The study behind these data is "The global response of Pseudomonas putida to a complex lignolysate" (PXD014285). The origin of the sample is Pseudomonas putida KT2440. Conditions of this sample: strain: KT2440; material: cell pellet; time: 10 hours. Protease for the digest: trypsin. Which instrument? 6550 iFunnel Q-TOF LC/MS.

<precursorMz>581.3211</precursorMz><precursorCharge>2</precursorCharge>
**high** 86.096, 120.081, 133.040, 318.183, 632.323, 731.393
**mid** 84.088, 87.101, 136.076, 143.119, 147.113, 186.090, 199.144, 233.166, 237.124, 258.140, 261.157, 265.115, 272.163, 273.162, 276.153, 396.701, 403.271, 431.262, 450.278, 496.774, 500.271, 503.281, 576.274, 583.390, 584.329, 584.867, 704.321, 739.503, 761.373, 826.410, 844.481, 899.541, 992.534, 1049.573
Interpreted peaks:
* 147.113 = y1
* 276.153 = y2
* 503.281 = y4
* 632.323 = y5
* 731.393 = y6
* 844.481 = y7
* 318.183 = b3
* 431.262 = b4
* 143.119 = a2
* 403.271 = a4
* 233.166 = internal FL-CO
* 261.157 = internal FL
* 86.096 = Imm-L/I
* 120.081 = Imm-F
* 87.101 = Imm-L/I iso1
First choice: LGFLVEQVEK
ID confidence: probable
Mods: none | Molecular formula: C54H88N12O16 | Theoretical neutral mass: 1160.6441 Da | Error: -14.2 ppm | Intensity explained: 55% | Bond coverage: 6 of 9 | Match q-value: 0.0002 | Source protein: Dehydrogenase subunit (PP_1661, Q88MB3) | Position in protein: 466-475 | Organism: Pseudomonas putida | Order not shown by the fragments: L1-F3, Q7-V8